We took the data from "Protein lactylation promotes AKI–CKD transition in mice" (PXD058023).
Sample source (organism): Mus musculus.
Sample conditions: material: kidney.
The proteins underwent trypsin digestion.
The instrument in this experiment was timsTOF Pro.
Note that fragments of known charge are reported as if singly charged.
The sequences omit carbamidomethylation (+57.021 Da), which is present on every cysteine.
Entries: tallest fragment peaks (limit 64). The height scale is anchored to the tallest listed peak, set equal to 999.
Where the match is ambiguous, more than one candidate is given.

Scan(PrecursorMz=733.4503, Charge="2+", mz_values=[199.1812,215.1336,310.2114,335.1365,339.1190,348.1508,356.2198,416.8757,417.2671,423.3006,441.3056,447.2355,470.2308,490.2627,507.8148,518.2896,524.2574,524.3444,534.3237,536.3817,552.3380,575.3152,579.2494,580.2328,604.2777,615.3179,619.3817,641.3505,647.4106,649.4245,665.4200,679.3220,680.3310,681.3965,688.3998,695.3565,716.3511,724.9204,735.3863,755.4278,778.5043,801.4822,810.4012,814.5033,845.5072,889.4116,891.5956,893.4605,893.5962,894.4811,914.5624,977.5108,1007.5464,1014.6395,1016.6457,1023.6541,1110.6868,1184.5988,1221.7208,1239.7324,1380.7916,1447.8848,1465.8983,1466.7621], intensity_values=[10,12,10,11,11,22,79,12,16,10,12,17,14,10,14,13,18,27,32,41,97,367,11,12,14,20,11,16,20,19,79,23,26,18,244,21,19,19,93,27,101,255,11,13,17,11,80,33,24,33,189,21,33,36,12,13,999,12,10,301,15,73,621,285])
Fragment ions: a2 (199.1812), internal-PVL (310.2114), b3 (356.2198), y3 (518.2896), a5 (524.3444), b5-H2O (534.3237), internal-PVLLL (536.3817), b5 (552.3380), y4 (575.3152), b6-H2O (647.4106), b6 (665.4200), y5 (688.3998), b7 (778.5043), y6 (801.4822), b8 (891.5956), y7 (914.5624), y9 (1110.6868), y10-H2O (1221.7208), y10 (1239.7324), precursor (1465.8983)
Best hit: LLEPVLLLGK(hib)ER, 0.90
Formula: C68H120N16O19
Calculated mass: 1464.8916 Da
Mass error: -3.8 ppm
Intensity explained: 75%
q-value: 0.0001
From protein: Small ribosomal subunit protein uS9 (Rps16, P14131)
Species: Mus musculus
Precursor neutral mass: 1464.886 Da